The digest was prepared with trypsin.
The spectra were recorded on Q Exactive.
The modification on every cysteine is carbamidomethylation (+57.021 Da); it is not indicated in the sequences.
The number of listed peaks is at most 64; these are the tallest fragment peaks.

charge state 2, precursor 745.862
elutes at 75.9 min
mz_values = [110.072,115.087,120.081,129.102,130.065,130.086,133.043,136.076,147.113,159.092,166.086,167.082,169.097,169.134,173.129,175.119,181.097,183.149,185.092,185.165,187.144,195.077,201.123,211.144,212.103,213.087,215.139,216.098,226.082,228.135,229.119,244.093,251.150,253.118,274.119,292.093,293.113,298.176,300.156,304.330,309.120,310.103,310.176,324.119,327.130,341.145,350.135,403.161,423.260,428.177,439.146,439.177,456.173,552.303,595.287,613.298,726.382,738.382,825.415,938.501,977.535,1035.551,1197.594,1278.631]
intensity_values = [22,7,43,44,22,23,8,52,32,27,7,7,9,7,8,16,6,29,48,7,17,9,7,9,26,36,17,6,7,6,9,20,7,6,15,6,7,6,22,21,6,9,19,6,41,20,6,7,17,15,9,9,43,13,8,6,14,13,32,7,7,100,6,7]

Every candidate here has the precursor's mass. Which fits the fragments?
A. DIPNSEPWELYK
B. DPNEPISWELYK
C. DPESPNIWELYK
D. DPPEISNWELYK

Candidate B, DPNEPISWELYK.

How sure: near certain, 99%
Assignments: 1035.551 [y8], 136.076 [Y immonium], 185.092 [a2], 129.102 [y1-18], 456.173 [b4], 327.130 [b3], 213.087 [b2], 147.113 [y1], 825.415 [y6], 183.149 [internal PI-28], 159.092 [W immonium], 212.103 [internal PN], 130.086 [y1-17], 341.145 [internal PNE], 244.093 [internal NE], 310.176 [y2], 423.260 [y3], 428.177 [a4], 274.119 [internal SW], 726.382 [internal PISWEL], 738.382 [y5], 552.303 [y4], 310.103 [b3-17], 195.077 [b2-18], 439.146 [b4-17], 211.144 [internal PI], 173.129 [internal IS-28], 226.082 [internal NE-18], 938.501 [y7], 403.161 [internal SWE], 1278.631 [y10], 201.123 [internal IS], 298.176 [internal PIS], 216.098 [internal NE-28], 309.120 [b3-18], 613.298 [internal PISWE]